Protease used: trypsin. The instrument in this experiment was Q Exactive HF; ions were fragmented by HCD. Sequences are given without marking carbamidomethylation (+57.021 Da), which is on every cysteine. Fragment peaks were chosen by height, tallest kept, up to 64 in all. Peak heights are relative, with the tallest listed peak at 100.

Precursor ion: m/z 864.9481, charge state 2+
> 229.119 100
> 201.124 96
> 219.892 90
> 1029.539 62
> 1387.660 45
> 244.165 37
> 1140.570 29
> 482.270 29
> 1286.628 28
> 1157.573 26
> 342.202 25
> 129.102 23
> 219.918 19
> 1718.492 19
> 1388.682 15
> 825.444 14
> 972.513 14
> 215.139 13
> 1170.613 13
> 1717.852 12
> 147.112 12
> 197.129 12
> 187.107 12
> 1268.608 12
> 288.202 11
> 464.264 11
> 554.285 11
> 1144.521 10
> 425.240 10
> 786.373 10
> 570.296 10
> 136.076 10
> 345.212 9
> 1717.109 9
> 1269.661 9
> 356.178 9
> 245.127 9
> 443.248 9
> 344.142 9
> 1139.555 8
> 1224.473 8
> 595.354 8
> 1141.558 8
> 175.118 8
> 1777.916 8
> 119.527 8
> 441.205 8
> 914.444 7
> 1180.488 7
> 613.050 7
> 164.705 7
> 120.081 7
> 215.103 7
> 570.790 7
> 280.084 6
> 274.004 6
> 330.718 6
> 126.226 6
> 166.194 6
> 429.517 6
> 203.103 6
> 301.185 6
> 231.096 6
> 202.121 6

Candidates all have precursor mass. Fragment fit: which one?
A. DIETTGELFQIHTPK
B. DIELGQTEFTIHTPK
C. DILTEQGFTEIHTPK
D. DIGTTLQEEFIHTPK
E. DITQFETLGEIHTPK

Chosen: C (DILTEQGFTEIHTPK).

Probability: 0.99
Ions assigned:
147.112 → y1
244.165 → y2
345.212 → y3
482.270 → y4
595.354 → y5
825.444 → y7
972.513 → y8
1029.539 → y9
1286.628 → y11
229.119 → b2
342.202 → b3
443.248 → b4
129.102 → y1-H2O
464.264 → y4-H2O
1140.570 → y10-NH3
570.296 → y10-H2O^2
570.790 → y10-NH3^2
425.240 → b4-H2O
554.285 → b5-H2O
201.124 → a2
197.129 → LT-H2O internal
203.103 → TE-CO internal
215.139 → LT internal
231.096 → TE internal
120.081 → imm(F)